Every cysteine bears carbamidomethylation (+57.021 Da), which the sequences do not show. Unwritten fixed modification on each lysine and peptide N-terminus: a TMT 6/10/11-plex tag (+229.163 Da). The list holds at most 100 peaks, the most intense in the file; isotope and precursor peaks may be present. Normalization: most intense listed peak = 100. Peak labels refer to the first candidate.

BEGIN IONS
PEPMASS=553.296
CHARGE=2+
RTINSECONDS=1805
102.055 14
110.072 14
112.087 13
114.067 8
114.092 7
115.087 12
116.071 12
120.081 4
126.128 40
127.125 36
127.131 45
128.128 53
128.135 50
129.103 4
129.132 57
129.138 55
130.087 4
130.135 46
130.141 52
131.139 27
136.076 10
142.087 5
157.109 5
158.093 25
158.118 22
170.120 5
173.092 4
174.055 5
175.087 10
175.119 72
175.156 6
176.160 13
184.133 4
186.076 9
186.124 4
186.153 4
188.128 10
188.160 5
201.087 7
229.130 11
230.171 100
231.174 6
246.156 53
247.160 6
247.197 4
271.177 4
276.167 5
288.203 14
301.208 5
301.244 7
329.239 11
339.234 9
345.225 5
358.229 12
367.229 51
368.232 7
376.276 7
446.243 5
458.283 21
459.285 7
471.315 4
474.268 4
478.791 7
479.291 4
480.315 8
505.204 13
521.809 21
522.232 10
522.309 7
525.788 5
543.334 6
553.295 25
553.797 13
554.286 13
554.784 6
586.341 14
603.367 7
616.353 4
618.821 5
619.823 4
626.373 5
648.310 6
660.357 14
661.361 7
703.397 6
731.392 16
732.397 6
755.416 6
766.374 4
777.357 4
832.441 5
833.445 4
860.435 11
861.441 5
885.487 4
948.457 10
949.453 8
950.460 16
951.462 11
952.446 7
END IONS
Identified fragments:
- 175.12: y(1) +R
- 246.16: y(2) +A
- 648.31: y(5) +W(+15.99)AE
- 777.36: y(6) +E
- 329.24: b(1) +V
- 458.28: b(2) +E
- 660.36: b(3) +W(+15.99)
- 731.39: b(4) +A
- 860.44: b(5) +E
- 157.11: y(1)-H2O
- 158.09: y(1)-NH3
- 229.13: y(2)-NH3
- 301.24: a(1)
- 703.40: a(4)
- 832.44: a(5)
- 553.30: precursor^2+
- 102.06: imm E
- 112.09: imm R-NH3
- 230.17: tag ion
- 126.13: tag reporter
- 127.13: tag reporter
- 127.13: tag reporter
- 128.13: tag reporter
- 128.14: tag reporter
- 129.13: tag reporter
- 129.14: tag reporter
- 130.14: tag reporter
- 130.14: tag reporter
- 131.14: tag reporter
- 231.17: tag ion isotope
- 247.16: y(2) isotope
- 459.29: b(2) isotope
- 553.80: precursor^2+ isotope
- 661.36: b(3) isotope
- 732.40: b(4) isotope
- 833.45: a(5) isotope
- 861.44: b(5) isotope
Interpretation: VEW(+15.99)AEAR
Probability: 0.90
Alternative assignments: none
Modifications: oxidation on W3; Monoisotopic mass: 1104.5767 Da; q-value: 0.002; Source protein: Carnitine O-palmitoyltransferase 1, muscle isoform (Cpt1b, Q924X2); Location: 390-396; Taxon: Mus musculus; Neutral mass: 1104.577 Da

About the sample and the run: Taxonomy: Mus musculus. Conditions of this sample: strain: C57BL/6 background; material: tibialis anterior muscle; health: mixed: healthy and Duchenne muscular dystrophy models; multiplexed genotypes: wild type, mdx, mdx52 (3 mice each); fraction: IEF fraction 45. The proteins had been digested by trypsin. Instrument: Q Exactive (fragmentation by HCD).